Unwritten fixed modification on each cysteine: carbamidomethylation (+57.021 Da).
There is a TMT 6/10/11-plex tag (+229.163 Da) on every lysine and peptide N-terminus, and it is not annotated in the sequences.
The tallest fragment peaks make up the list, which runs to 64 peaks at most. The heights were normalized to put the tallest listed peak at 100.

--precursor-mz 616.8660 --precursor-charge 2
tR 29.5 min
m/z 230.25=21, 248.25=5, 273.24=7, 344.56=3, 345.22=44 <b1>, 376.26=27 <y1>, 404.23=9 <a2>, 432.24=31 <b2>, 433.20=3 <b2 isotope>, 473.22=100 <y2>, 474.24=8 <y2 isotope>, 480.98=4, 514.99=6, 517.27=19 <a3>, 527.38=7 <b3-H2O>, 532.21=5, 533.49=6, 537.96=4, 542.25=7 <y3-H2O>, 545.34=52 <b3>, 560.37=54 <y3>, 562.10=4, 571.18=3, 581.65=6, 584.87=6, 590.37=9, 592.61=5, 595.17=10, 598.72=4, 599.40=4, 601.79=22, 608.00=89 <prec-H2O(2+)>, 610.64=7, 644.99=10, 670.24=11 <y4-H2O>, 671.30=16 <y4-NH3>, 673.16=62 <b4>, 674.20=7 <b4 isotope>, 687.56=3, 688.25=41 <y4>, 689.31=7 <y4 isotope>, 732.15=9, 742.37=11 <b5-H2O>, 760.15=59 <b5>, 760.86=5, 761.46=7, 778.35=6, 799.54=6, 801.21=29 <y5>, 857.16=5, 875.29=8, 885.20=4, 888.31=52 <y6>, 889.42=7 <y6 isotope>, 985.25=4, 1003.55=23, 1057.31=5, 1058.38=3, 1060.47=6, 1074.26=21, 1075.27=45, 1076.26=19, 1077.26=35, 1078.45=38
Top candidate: DSIQSPK
Estimated confidence: 0.99
Modifications: only the fixed ones
Protein: Rab11 family-interacting protein 5 (Rab11fip5, Q8R361)
Residues: 292-298
Species: Mus musculus

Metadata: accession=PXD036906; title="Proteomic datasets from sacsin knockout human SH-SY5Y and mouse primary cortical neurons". This one is from Mus musculus. The enzyme used for digestion was trypsin. Precursor fragmentation: CID. MS2 resolution: low (0.5 m/z tolerance).